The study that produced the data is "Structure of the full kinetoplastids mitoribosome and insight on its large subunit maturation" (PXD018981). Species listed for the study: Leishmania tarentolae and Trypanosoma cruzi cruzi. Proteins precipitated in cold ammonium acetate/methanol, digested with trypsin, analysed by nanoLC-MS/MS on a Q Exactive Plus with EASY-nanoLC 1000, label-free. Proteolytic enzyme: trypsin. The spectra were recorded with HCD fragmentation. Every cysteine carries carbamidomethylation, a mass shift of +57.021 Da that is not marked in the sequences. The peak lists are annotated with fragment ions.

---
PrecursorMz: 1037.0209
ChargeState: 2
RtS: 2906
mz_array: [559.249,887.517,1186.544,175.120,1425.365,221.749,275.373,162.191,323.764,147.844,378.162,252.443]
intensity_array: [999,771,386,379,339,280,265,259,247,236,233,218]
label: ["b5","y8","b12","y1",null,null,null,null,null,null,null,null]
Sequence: REASDPGSATVDPSTATVRR, uncertain, 60%
Measured neutral mass: 2072.027 Da